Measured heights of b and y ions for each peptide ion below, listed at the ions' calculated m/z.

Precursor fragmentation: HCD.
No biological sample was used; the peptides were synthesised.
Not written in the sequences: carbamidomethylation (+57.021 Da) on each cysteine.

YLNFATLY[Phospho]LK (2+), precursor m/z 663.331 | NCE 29
147.113 <12> [y1] | 260.197 <9> [y2] | 277.155 <60> [b2]
391.198 <42> [b3] | 503.227 <44> [y3] | 538.266 <4> [b4]
581.799 <3> [y9^2+] | 616.311 <28> [y4] | 717.358 <79> [y5]
788.395 <100> [y6] | 935.464 <50> [y7] | 1049.507 <77> [y8]
1162.591 <4> [y9]

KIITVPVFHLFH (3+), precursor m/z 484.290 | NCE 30
156.077 <23> [y1] | 242.186 <9> [b2] | 277.148 <14> [y4^2+]
303.145 <13> [y2] | 326.723 <8> [b6^2+] | 350.682 <17> [y5^2+]
355.270 <6> [b3] | 400.216 <2> [y6^2+] | 416.229 <14> [y3]
448.742 <100> [y7^2+] | 456.318 <8> [b4] | 498.277 <17> [y8^2+]
518.321 <5> [b9^2+] | 548.801 <5> [y9^2+] | 553.288 <23> [y4]
555.386 <44> [b5] | 574.863 <4> [b10^2+] | 605.343 <22> [y10^2+]
648.397 <1> [b11^2+] | 652.439 <3> [b6] | 661.885 <6> [y11^2+]
700.357 <34> [y5] | 751.508 <11> [b7] | 799.425 <8> [y6]
896.478 <69> [y7] | 898.576 <3> [b8] | 995.546 <6> [y8]
1096.594 <10> [y9]

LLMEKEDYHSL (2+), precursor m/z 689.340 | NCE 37
110.071 <100> [Imm-H] | 132.102 <9> [y1] | 219.134 <13> [y2]
227.175 <87> [b2] | 356.193 <42> [y3] | 358.216 <7> [b3]
519.256 <13> [y4] | 632.798 <5> [y10^2+] | 634.283 <13> [y5]
744.396 <4> [b6] | 763.326 <11> [y6] | 859.423 <11> [b7]
891.421 <18> [y7] | 1020.463 <22> [y8] | 1022.486 <10> [b8]
1151.504 <18> [y9]

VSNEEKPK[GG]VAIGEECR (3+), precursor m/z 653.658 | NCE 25
187.108 <21> [b2] | 301.151 <5> [b3] | 335.150 <4> [y2]
382.174 <5> [y6^2+] | 430.193 <10> [b4] | 464.192 <5> [y3]
513.764 <4> [b8^2+] | 559.236 <9> [b5] | 563.299 <7> [b9^2+]
588.296 <4> [y9^2+] | 593.235 <10> [y4] | 598.817 <14> [b10^2+]
636.822 <17> [y10^2+] | 650.256 <100> [y5] | 655.359 <17> [b11^2+]
700.869 <17> [y11^2+] | 763.340 <45> [y6] | 765.391 <30> [y12^2+]
829.912 <22> [y13^2+] | 834.377 <40> [y7] | 886.933 <77> [y14^2+]
930.449 <76> [y15^2+] | 933.446 <10> [y8] | 1026.521 <7> [b8]
1125.590 <6> [b9] | 1196.627 <4> [b10] | 1272.636 <8> [y10]

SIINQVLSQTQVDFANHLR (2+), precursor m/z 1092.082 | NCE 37
175.119 <23> [y1] | 201.123 <66> [b2] | 288.203 <18> [y2]
314.207 <19> [b3] | 425.262 <21> [y3] | 428.250 <16> [b4]
539.305 <27> [y4] | 556.309 <29> [b5] | 610.342 <24> [y5]
655.377 <13> [b6] | 757.410 <100> [y6] | 872.437 <31> [y7]
971.506 <17> [y8] | 1099.564 <20> [y9] | 1200.612 <46> [y10]
1328.671 <21> [y11] | 1415.703 <69> [y12] | 1528.787 <64> [y13]
1627.855 <21> [y14]

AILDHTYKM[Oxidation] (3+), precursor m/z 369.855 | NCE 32
166.053 <100> [y1] | 185.128 <20> [b2] | 294.148 <56> [y2]
348.163 <70> [y5^2+] | 405.676 <30> [y6^2+] | 457.212 <28> [y3]
462.218 <21> [y7^2+] | 558.259 <48> [y4] | 695.318 <16> [y5]
810.345 <12> [y6]

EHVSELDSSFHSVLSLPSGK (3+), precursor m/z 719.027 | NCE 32
147.113 <10> [y1] | 204.134 <19> [y2] | 267.109 <87> [b2]
291.166 <12> [y3] | 348.172 <19> [b6^2+] | 366.177 <45> [b3]
388.219 <100> [y4] | 453.209 <3> [b4] | 501.303 <11> [y5]
512.793 <17> [y10^2+] | 588.335 <20> [y6] | 634.781 <3> [b11^2+]
673.359 <13> [y13^2+] | 678.297 <8> [b12^2+] | 695.336 <2> [b6]
701.419 <18> [y7] | 784.373 <3> [b14^2+] | 787.415 <14> [y15^2+]
800.488 <11> [y8] | 810.363 <9> [b7] | 851.936 <8> [y16^2+]
887.520 <31> [y9] | 895.452 <52> [y17^2+] | 944.986 <27> [y18^2+]
984.427 <2> [b9] | 1024.579 <13> [y10]

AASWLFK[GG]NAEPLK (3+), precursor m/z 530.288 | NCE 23
143.081 <23> [b2] | 147.113 <5> [y1] | 230.114 <5> [b3]
357.250 <17> [y3] | 416.193 <1> [b4] | 457.259 <18> [y7^2+]
459.745 <2> [b7^2+] | 486.292 <8> [y4] | 529.277 <5> [b5]
530.793 <43> [y8^2+] | 557.329 <9> [y5] | 587.335 <22> [y9^2+]
671.372 <19> [y6] | 676.345 <4> [b6] | 680.375 <19> [y10^2+]
723.891 <100> [y11^2+] | 759.409 <16> [y12^2+] | 913.510 <5> [y7]
918.483 <2> [b7] | 1060.579 <5> [y8] | 1173.663 <3> [y9]

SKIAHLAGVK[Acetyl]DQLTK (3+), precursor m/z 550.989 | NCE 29
147.113 <38> [y1] | 216.134 <46> [b2] | 248.160 <33> [y2]
269.161 <26> [b5^2+] | 325.703 <24> [b6^2+] | 329.218 <9> [b3]
361.221 <28> [b7^2+] | 387.721 <16> [y6^2+] | 389.732 <15> [b8^2+]
437.256 <10> [y7^2+] | 439.266 <12> [b9^2+] | 465.766 <11> [y8^2+]
489.303 <26> [y4] | 501.285 <12> [y9^2+] | 524.319 <11> [b10^2+]
537.314 <65> [b5] | 557.827 <4> [y10^2+] | 581.833 <12> [b11^2+]
604.330 <51> [y5] | 626.356 <48> [y11^2+] | 645.862 <13> [b12^2+]
650.398 <13> [b6] | 661.875 <36> [y12^2+] | 718.417 <100> [y13^2+]
721.436 <10> [b7] | 752.928 <4> [b14^2+] | 774.436 <83> [y6]
778.457 <16> [b8] | 782.464 <4> [y14^2+] | 873.504 <15> [y7]
877.525 <15> [b9] | 930.525 <98> [y8] | 1001.563 <62> [y9]
1114.647 <20> [y10]

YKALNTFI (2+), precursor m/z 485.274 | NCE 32
132.102 <100> [y1] | 279.170 <49> [y2] | 292.166 <24> [b2]
346.192 <10> [b6^2+] | 363.203 <13> [b3] | 476.287 <9> [b4]
590.330 <16> [b5] | 691.377 <66> [b6] | 806.477 <6> [y7]
838.446 <20> [b7]

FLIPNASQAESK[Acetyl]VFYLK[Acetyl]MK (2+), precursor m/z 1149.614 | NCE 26
261.160 <27> [b2] | 278.153 <8> [y2] | 374.244 <3> [b3]
448.259 <9> [y3] | 561.343 <4> [y4] | 656.377 <2> [b6]
724.406 <8> [y5] | 871.475 <15> [y6] | 962.995 <100> [y16^2+]
970.543 <4> [y7] | 1019.538 <9> [y17^2+] | 1227.681 <12> [y9]
1356.723 <9> [y10] | 1427.753 <11> [b13] | 1642.851 <8> [y13]
1924.984 <7> [y16]

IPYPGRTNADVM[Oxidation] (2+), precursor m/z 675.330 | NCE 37
166.053 <61> [y1] | 211.144 <39> [b2] | 265.122 <15> [y2]
374.207 <4> [b3] | 488.729 <11> [y9^2+] | 543.272 <1> [b10^2+]
570.261 <1> [y10^2+] | 618.788 <2> [y11^2+] | 879.399 <6> [y8]
899.473 <1> [b8] | 976.452 <100> [y9] | 1085.537 <31> [b10]
1139.515 <20> [y10] | 1184.606 <2> [b11] | 1236.568 <7> [y11]